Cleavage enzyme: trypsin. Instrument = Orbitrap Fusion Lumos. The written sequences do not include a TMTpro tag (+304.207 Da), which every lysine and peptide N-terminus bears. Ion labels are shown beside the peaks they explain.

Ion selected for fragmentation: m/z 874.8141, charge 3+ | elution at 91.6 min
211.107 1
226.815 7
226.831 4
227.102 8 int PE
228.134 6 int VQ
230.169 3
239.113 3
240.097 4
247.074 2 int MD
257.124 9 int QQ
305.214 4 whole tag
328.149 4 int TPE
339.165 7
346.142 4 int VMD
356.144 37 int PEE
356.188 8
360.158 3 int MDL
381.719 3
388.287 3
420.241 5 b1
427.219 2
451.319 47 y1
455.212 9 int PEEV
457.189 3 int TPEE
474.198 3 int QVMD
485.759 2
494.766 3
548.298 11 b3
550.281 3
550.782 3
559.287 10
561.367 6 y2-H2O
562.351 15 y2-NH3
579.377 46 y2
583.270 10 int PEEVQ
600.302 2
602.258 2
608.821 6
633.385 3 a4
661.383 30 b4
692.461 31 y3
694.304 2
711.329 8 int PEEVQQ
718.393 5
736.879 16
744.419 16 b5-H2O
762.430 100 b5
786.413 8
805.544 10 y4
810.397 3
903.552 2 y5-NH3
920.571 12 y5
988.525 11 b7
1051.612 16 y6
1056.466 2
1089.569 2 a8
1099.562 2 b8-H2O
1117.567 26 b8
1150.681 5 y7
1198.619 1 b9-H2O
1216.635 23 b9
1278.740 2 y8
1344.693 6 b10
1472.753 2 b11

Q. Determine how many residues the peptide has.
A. A total of 18 residues.

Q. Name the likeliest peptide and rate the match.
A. DGALTPEEVQQVMDLLQK (99%)

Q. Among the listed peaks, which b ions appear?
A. b1, b3, b4, b5, b7, b8, b9, b10 and b11.